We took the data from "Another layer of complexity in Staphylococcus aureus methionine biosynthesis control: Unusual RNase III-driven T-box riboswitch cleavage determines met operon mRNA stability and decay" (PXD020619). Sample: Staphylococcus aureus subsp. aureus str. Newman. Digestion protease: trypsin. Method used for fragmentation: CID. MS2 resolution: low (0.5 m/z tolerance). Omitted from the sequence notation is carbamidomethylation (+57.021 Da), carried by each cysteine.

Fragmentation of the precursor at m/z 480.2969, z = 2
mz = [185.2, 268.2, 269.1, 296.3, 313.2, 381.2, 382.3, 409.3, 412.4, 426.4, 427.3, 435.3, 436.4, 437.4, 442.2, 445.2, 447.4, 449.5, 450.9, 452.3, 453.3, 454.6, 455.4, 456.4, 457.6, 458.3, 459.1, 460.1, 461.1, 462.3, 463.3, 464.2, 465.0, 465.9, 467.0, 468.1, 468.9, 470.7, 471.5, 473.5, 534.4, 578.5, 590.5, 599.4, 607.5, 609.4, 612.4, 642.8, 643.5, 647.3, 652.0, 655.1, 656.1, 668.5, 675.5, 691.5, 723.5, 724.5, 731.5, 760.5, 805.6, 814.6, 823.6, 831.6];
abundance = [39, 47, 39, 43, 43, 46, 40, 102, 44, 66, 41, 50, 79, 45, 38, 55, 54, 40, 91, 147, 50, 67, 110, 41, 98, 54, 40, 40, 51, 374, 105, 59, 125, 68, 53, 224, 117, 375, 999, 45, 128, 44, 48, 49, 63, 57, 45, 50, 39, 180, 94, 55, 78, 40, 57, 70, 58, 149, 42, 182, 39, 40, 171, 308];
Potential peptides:
* K[Label:13C(6)15N(2)]VDNIINK[Label:13C(6)15N(2)] | fairly high, 85%
* KAILSVSNK | very low, 5%
The evidence is split between these peptides.
Modifications: a heavy SILAC label on K1 and a heavy SILAC label on K8; Monoisotopic mass: 958.5782 Da; Matched intensity: 24%; Cleavages seen: 5 of 7; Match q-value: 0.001; Protein: Pyrrolidone-carboxylate peptidase (pcp, A6QKH8); Position in protein: 46-53; Organism: Staphylococcus aureus; Measured neutral mass: 958.579 Da; Residues whose order the peaks leave open: N4-I5, N7-K8
Peaks accounted for under the best match: 447.4 = b4-H2O+, 471.5 = precursor-H2O++, 578.5 = b5+, 609.4 = y5+, 691.5 = b6+, 724.5 = y6+, 823.6 = y7+